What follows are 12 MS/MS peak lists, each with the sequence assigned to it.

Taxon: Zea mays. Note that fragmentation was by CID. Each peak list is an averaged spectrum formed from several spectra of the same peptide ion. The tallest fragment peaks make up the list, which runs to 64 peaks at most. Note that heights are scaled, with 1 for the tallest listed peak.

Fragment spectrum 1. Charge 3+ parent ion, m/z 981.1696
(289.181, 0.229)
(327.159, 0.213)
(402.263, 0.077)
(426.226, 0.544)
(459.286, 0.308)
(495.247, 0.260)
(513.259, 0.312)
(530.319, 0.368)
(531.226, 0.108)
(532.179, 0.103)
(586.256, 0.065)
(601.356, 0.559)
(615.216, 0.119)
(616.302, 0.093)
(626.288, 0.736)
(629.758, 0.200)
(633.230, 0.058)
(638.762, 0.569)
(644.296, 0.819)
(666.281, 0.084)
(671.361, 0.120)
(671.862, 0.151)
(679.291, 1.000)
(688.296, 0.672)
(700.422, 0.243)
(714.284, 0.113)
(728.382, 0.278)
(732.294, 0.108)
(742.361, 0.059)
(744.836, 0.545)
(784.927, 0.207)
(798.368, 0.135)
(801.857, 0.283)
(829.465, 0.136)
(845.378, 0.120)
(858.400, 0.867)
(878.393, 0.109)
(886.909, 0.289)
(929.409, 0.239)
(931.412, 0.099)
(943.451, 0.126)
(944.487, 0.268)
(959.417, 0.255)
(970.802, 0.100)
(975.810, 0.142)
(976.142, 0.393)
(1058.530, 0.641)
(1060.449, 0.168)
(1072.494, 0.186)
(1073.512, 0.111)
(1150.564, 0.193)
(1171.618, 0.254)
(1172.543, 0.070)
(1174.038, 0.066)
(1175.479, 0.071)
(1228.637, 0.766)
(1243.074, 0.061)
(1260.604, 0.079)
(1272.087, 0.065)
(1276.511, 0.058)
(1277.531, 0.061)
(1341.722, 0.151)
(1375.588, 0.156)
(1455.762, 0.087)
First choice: RPAVSMPGMMDTVLNLGLNDQ[Deamidated]VAAGLAAK (confidence 98%)
What each peak is: [(1228.637, "y(13)"), (1058.530, "y(11)"), (601.356, "y(7)"), (530.319, "y(6)"), (459.286, "y(5)"), (728.382, "y(15)++"), (944.487, "y(10)"), (1171.618, "y(12)"), (700.422, "y(8)"), (289.181, "y(3)"), (784.927, "y(16)++"), (1150.564, "y(23)++"), (671.862, "y(14)++ isotope"), (1341.722, "y(14)"), (829.465, "y(9)"), (671.361, "y(14)++"), (532.179, "internal-PGMMD"), (1455.762, "y(15)"), (402.263, "y(4)"), (633.230, "internal-PGMMDT")]

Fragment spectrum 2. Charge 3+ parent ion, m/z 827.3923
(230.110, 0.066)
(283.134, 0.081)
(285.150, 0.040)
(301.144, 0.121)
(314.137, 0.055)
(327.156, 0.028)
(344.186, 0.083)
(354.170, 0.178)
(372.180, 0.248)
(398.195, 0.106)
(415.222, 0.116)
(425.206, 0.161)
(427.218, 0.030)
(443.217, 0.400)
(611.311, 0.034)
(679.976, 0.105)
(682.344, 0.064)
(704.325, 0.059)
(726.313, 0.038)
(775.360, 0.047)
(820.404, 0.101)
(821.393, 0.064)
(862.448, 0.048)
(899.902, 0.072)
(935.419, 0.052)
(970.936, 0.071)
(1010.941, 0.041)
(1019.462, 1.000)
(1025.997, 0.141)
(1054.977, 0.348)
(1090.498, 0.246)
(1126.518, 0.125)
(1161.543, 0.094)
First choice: SAAAAAPAAGGISGHSNYTVGDFMTR (confidence 90%)
What each peak is: [(1019.462, "y(20)++"), (443.217, "b(6)"), (1054.977, "y(21)++"), (372.180, "b(5)"), (1090.498, "y(22)++"), (354.170, "b(5)-H2O"), (425.206, "b(6)-H2O"), (301.144, "b(4)"), (415.222, "a(6)"), (1161.543, "y(24)++"), (344.186, "a(5)"), (283.134, "b(4)-H2O"), (899.902, "y(17)++"), (970.936, "y(19)++"), (230.110, "b(3)"), (682.344, "b(9)"), (935.419, "y(18)++"), (1010.941, "y(20)-NH3++"), (285.150, "internal-AAAA"), (726.313, "y(6)"), (611.311, "b(8)")]

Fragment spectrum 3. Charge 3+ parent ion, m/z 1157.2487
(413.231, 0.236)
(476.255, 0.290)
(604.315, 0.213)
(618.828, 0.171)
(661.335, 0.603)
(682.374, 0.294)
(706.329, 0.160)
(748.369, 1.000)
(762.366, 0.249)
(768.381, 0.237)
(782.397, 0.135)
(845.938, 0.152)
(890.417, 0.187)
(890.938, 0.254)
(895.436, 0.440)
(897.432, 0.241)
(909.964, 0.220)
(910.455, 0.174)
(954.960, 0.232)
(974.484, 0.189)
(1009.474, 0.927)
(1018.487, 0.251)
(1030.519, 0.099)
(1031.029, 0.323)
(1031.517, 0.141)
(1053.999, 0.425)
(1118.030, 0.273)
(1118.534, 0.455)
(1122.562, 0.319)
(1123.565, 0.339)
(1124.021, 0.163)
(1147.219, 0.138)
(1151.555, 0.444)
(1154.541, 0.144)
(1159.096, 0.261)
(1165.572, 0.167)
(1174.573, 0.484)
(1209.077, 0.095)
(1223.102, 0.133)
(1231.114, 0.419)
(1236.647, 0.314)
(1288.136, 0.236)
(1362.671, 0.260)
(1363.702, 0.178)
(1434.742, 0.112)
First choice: TPLTPQQMQEQQLQQQQAQLLNFSGQMVAR (confidence 99%)
What each peak is: [(748.369, "y(7)"), (1009.474, "y(9)"), (661.335, "y(6)"), (1151.555, "precursor-NH3+++"), (895.436, "y(8)"), (1123.565, "y(29)+++"), (1122.562, "y(10)"), (476.255, "y(4)"), (897.432, "b(8)"), (413.231, "b(4)"), (909.964, "y(16)++"), (604.315, "y(5)"), (1363.702, "y(12)"), (910.455, "y(16)++ isotope"), (845.938, "y(15)++"), (1154.541, "b(10)"), (1223.102, "y(21)++"), (1434.742, "y(13)"), (1030.519, "y(18)++")]

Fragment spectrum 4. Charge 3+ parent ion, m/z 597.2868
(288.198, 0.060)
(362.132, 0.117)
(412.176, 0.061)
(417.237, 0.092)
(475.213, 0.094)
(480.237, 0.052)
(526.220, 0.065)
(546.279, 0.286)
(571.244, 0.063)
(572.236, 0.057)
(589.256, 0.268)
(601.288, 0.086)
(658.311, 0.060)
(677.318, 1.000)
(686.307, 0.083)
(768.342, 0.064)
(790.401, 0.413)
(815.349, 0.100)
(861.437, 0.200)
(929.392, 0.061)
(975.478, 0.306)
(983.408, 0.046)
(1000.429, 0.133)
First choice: TMEINPENAIMEELR (confidence 99%)
What each peak is: [(677.318, "y(5)"), (790.401, "y(6)"), (975.478, "y(8)"), (546.279, "y(4)"), (589.256, "b(5)"), (861.437, "y(7)"), (1000.429, "b(9)"), (362.132, "b(3)"), (815.349, "b(7)"), (475.213, "b(4)"), (417.237, "y(3)"), (601.288, "y(10)++"), (686.307, "b(6)"), (571.244, "b(5)-H2O"), (412.176, "internal-PENA"), (929.392, "b(8)"), (288.198, "y(2)"), (658.311, "y(11)++")]

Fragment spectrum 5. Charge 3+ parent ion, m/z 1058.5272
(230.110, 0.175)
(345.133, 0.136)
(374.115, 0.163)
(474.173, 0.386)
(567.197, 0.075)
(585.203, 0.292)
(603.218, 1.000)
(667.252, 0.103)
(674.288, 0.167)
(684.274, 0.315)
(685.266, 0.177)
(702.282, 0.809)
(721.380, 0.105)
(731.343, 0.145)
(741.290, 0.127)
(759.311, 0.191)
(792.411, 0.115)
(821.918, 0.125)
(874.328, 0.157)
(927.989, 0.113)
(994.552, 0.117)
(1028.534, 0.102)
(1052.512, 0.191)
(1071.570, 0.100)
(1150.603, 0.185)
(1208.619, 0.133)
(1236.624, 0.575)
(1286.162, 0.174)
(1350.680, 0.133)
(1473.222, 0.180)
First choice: TQDEEVGDGTTSVIVLAGEMLHVAQAFIDK (confidence 90%)
What each peak is: [(603.218, "b(5)"), (702.282, "b(6)"), (1236.624, "y(24)++"), (474.173, "b(4)"), (684.274, "b(6)-H2O"), (585.203, "b(5)-H2O"), (1052.512, "precursor-H2O+++"), (759.311, "b(7)"), (1150.603, "y(22)++"), (685.266, "b(6)-NH3"), (230.110, "b(2)"), (1286.162, "y(25)++"), (674.288, "a(6)"), (374.115, "internal-DEE"), (874.328, "b(8)"), (345.133, "b(3)"), (1350.680, "y(26)++"), (741.290, "b(7)-H2O"), (821.918, "y(15)++"), (792.411, "y(7)"), (927.989, "y(17)++"), (721.380, "y(6)"), (1028.534, "y(9)"), (1071.570, "y(20)++")]

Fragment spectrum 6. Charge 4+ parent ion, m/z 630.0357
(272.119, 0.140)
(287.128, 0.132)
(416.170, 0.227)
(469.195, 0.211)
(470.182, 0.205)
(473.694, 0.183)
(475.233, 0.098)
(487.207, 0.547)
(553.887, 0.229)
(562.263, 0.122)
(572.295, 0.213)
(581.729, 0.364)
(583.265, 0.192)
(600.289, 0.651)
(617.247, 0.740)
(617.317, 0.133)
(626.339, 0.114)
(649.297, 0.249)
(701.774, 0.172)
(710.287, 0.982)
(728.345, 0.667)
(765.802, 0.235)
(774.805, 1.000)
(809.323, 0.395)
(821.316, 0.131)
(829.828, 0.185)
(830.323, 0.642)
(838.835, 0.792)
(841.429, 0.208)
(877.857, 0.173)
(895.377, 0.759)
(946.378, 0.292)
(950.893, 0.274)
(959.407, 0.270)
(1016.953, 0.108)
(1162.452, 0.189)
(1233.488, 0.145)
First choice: SQAEALQLQEWASEHC[Carbamidomethyl]SSHYR (confidence 99%)
What each peak is: [(774.805, "y(12)++"), (710.287, "y(11)++"), (838.835, "y(13)++"), (895.377, "y(14)++"), (617.247, "y(10)++"), (728.345, "b(7)"), (600.289, "b(6)"), (830.323, "y(13)-NH3++"), (487.207, "b(5)"), (809.323, "y(6)"), (581.729, "y(9)++"), (946.378, "y(7)"), (950.893, "y(15)-NH3++"), (959.407, "y(15)++"), (649.297, "y(5)"), (765.802, "y(12)-H2O++"), (416.170, "b(4)"), (572.295, "a(6)"), (469.195, "b(5)-H2O"), (841.429, "b(8)"), (470.182, "b(5)-NH3"), (583.265, "b(6)-NH3"), (1162.452, "y(9)"), (829.828, "y(13)-H2O++"), (473.694, "y(7)++"), (701.774, "y(11)-NH3++"), (1233.488, "y(10)"), (272.119, "internal-AEA"), (287.128, "b(3)"), (562.263, "y(4)"), (475.233, "y(3)")]

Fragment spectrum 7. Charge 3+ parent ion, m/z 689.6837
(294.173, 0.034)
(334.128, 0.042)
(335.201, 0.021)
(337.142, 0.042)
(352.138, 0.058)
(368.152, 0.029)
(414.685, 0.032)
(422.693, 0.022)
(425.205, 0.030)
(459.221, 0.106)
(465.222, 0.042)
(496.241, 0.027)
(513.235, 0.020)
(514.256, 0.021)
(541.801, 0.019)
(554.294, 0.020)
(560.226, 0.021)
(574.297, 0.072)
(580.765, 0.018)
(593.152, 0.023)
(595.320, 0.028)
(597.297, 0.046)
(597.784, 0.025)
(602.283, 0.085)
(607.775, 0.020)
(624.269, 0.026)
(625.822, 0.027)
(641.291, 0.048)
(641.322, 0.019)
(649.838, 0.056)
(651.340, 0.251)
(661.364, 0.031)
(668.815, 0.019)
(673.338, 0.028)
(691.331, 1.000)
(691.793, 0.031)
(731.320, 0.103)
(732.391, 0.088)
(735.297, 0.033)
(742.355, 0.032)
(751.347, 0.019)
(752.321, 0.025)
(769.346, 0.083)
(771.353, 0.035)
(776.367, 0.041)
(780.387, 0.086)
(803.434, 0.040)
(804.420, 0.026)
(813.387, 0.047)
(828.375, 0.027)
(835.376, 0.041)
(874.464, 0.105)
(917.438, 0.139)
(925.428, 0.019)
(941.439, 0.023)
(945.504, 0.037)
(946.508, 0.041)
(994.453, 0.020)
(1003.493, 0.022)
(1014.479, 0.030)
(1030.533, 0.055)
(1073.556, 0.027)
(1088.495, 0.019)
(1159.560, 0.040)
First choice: QQQQQQPQQAAAAATGVWK (confidence 99%)
What each peak is: [(874.464, "y(9)"), (732.391, "y(7)"), (769.346, "b(6)"), (649.838, "y(13)++"), (641.291, "b(5)"), (946.508, "y(10) isotope"), (803.434, "y(8)"), (945.504, "y(10)"), (661.364, "y(6)"), (368.152, "b(3)-NH3"), (1073.556, "y(11)"), (624.269, "b(5)-NH3"), (752.321, "b(6)-NH3"), (513.235, "b(4)"), (994.453, "b(8)"), (641.322, "y(13)-NH3++"), (751.347, "b(6)-H2O")]

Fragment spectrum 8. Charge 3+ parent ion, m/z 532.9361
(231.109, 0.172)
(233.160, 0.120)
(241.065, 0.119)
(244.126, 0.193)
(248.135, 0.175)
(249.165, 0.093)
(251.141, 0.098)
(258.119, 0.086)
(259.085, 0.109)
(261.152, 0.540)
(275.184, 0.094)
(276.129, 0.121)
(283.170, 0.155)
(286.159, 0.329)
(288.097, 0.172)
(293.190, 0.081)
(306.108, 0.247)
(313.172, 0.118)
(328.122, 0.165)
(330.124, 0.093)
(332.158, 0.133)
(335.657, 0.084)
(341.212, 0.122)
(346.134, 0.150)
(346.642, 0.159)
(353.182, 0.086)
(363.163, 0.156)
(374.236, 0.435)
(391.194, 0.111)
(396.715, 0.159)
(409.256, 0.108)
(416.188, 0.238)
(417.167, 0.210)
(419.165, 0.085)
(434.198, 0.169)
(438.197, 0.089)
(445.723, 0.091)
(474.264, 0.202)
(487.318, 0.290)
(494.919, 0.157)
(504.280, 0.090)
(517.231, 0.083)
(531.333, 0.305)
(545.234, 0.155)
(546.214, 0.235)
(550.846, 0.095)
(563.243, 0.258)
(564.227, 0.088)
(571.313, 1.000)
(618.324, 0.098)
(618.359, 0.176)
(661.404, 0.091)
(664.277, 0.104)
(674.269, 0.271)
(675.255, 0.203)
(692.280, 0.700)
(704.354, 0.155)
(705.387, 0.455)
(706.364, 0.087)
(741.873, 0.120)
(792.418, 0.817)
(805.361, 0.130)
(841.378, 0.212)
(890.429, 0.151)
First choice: QFSAEEISSMILNK (confidence 99%)
What each peak is: [(792.418, "y(7)"), (692.280, "b(6)"), (261.152, "y(2)"), (705.387, "y(6)"), (374.236, "y(3)"), (487.318, "y(4)"), (674.269, "b(6)-H2O"), (563.243, "b(5)"), (306.108, "internal-SSM"), (416.188, "b(4)-H2O"), (546.214, "b(5)-NH3"), (417.167, "b(4)-NH3"), (675.255, "b(6)-NH3"), (244.126, "y(2)-NH3"), (618.359, "y(5)"), (248.135, "a(2)"), (288.097, "internal-SSM-H2O"), (434.198, "b(4)"), (396.715, "y(7)++"), (363.163, "b(3)"), (545.234, "b(5)-H2O"), (346.134, "b(3)-NH3"), (332.158, "internal-SMI"), (805.361, "b(7)"), (341.212, "internal-ILN"), (276.129, "b(2)"), (259.085, "internal-EE"), (664.277, "a(6)"), (330.124, "internal-AEE"), (258.119, "b(2)-H2O")]

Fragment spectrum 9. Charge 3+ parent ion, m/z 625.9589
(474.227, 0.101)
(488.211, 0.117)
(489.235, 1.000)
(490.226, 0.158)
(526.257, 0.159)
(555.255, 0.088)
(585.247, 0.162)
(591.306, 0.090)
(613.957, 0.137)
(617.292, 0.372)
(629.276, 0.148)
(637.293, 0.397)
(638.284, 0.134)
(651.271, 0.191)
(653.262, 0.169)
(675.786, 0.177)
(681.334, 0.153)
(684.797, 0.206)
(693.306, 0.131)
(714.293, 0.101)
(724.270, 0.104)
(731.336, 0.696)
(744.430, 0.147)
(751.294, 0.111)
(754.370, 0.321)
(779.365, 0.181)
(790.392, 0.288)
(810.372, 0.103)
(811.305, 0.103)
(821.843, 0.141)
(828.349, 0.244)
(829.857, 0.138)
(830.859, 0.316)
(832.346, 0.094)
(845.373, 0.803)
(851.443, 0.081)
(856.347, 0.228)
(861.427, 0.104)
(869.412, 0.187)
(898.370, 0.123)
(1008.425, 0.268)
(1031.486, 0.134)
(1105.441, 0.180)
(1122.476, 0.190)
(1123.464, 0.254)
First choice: SLGYAYVNYNNQGDAAR (confidence 90%)
What each peak is: [(489.235, "y(5)"), (845.373, "y(8)"), (731.336, "y(7)"), (637.293, "b(6)-H2O"), (617.292, "y(6)"), (754.370, "b(7)"), (1008.425, "y(9)"), (1123.464, "y(10) isotope"), (828.349, "y(8)-NH3"), (1122.476, "y(10)"), (1105.441, "y(10)-NH3"), (829.857, "y(15)-NH3++"), (1031.486, "b(9)"), (474.227, "b(5)-H2O")]

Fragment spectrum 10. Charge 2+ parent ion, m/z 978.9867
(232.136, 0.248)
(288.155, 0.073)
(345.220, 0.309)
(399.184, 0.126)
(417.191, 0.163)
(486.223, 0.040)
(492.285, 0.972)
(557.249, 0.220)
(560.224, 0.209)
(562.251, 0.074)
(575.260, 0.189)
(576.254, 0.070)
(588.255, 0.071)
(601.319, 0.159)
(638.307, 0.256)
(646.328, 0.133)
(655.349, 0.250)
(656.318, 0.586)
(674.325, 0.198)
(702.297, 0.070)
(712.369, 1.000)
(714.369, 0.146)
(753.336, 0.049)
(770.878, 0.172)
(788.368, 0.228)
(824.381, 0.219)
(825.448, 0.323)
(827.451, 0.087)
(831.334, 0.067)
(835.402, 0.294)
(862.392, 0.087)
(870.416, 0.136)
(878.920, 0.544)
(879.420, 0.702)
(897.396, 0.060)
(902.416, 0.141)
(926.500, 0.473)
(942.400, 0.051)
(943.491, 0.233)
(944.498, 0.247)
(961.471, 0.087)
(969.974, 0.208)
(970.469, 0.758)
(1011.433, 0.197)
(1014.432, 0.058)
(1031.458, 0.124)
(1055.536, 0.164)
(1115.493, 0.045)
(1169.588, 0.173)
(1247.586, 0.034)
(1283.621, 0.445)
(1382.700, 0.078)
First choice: SISEGTVNNETLGYFIGR (confidence 99%)
What each peak is: [(712.369, "y(6)"), (492.285, "y(4)"), (970.469, "precursor-NH3++"), (879.420, "y(16)++ isotope"), (656.318, "b(7)-H2O"), (878.920, "y(16)++"), (926.500, "y(8)"), (1283.621, "y(11)"), (825.448, "y(7)"), (345.220, "y(3)"), (835.402, "y(15)++"), (655.349, "y(5)"), (232.136, "y(2)"), (788.368, "b(8)"), (557.249, "b(6)-H2O"), (969.974, "precursor-H2O++"), (674.325, "b(7)"), (575.260, "b(6)"), (1169.588, "y(10)"), (770.878, "y(14)++"), (1055.536, "y(9)"), (417.191, "b(4)"), (902.416, "b(9)"), (870.416, "y(16)-NH3++"), (646.328, "a(7)"), (399.184, "b(4)-H2O"), (1031.458, "b(10)"), (1382.700, "y(12)"), (288.155, "b(3)"), (576.254, "b(6) isotope"), (1014.432, "b(10)-NH3")]

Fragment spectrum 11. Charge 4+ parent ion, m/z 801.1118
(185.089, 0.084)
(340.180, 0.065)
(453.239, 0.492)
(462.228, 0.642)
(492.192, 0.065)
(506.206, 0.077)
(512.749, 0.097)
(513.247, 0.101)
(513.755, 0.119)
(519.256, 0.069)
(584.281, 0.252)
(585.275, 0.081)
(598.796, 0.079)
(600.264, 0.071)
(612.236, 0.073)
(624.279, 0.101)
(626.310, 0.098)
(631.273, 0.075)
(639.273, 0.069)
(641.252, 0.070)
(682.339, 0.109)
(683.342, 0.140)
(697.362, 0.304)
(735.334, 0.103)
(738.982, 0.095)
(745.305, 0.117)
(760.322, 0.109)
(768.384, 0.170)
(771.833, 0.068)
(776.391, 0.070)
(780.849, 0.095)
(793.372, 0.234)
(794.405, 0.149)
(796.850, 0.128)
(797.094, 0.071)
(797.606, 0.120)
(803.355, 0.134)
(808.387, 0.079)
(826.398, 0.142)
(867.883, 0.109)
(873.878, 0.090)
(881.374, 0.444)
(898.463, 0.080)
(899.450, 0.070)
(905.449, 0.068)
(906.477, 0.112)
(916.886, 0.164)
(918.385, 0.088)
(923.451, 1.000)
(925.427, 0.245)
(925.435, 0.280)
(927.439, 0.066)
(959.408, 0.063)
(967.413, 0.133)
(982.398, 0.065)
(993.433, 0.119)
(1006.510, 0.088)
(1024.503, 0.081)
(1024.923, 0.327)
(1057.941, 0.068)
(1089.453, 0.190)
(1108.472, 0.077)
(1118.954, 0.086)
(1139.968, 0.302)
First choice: RPEEIGAGDQGHM[Oxidation]FGYATDETPELMPLSH (confidence 90%)
What each peak is: [(923.451, "y(8)"), (462.228, "y(8)++"), (453.239, "y(4)"), (881.374, "b(16)++"), (1024.923, "b(19)++"), (697.362, "y(6)"), (1139.968, "b(21)++"), (925.435, "b(9)"), (584.281, "y(5)"), (793.372, "b(8)-NH3"), (1089.453, "b(20)++"), (916.886, "b(17)++"), (826.398, "y(7)"), (967.413, "b(18)++"), (796.850, "precursor-NH3++++"), (513.755, "y(9)++ 2nd isotope"), (760.322, "b(21)+++"), (682.339, "b(6)"), (624.279, "b(12)++"), (513.247, "y(9)++ isotope"), (512.749, "y(9)++"), (1006.510, "y(9)-H2O"), (585.275, "y(5) isotope"), (1024.503, "y(9)"), (808.387, "y(7)-H2O"), (797.094, "precursor-NH3++++ isotope"), (905.449, "y(8)-H2O"), (340.180, "y(6)-H2O++")]

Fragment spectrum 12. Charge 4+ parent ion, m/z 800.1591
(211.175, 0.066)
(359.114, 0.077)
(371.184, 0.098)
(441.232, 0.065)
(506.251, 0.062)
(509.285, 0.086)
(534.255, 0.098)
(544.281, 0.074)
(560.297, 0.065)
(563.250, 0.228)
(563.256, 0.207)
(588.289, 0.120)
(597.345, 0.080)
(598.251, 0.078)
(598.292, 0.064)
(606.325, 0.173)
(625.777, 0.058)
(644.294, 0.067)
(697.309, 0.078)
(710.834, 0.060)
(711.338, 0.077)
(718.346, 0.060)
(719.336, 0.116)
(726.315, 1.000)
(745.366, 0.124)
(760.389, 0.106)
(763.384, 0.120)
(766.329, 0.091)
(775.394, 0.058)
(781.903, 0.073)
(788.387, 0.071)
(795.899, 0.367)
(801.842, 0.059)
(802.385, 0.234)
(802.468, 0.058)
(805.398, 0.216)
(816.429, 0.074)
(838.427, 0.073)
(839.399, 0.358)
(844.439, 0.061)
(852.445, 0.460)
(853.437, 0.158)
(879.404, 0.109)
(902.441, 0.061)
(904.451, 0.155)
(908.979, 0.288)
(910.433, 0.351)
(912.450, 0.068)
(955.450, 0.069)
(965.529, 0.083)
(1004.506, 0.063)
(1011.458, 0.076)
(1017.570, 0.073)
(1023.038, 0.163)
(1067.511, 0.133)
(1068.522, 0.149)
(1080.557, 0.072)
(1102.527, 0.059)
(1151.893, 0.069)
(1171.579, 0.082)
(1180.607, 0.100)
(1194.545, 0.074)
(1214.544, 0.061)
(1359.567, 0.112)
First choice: SVLSTHSLLEHTDVAILLDNEAIYDIC[Carbamidomethyl]R (confidence 90%)
What each peak is: [(726.315, "y(5)"), (852.445, "b(16)++"), (795.899, "b(15)++"), (839.399, "y(6)"), (910.433, "y(7)"), (908.979, "b(17)++"), (563.256, "y(4)"), (606.325, "b(17)+++"), (1023.038, "b(19)++"), (763.384, "b(21)+++"), (760.389, "b(14)++"), (965.529, "b(18)++"), (1171.579, "b(22)-NH3++"), (359.114, "internal-DNE"), (1004.506, "y(26)+++"), (625.777, "y(10)-H2O++")]